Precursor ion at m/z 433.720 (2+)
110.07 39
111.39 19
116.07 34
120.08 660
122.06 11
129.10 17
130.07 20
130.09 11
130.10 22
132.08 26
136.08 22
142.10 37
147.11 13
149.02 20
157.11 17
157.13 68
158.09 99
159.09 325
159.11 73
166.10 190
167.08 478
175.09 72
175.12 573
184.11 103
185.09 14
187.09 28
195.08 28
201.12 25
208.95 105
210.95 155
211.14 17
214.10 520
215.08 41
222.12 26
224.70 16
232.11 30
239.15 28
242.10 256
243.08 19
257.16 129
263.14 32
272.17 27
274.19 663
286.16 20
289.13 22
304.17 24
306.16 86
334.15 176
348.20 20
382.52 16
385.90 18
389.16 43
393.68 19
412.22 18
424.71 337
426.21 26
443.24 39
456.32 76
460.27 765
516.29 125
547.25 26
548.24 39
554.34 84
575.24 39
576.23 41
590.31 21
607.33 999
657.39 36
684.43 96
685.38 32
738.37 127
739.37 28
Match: QMFWVR
Conf.: high
Alternatives: none in contention
Modifications: none | Chemical formula: C41H59N11O8S | Protein: Acyl-coenzyme A thioesterase 8 (ACOT8, O14734) | Residues: 205-210 | Precursor neutral mass: 865.425 Da
Peak assignments:
- y1+, 175.12
- y2+, 274.19
- y3+, 460.27
- y4+, 607.33
- y4++, 304.17
- y5+, 738.37
- y1-H2O+, 157.11
- y1-NH3+, 158.09
- y2-NH3+, 257.16
- y3-NH3+, 443.24
- y4-NH3+, 590.31
- b2-H2O+, 242.10
- b2-NH3+, 243.08
- b3-H2O+, 389.16
- b4-H2O+, 575.24
- b4-NH3+, 576.23
- a2+, 232.11
- prec-H2O++, 424.71
- internal WV, 286.16
- internal FW-CO, 306.16
- internal FW, 334.15
- immonium F, 120.08
- immonium W, 159.09

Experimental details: Sample from Homo sapiens. The digestion used trypsin. The experiment used HCD for fragmentation.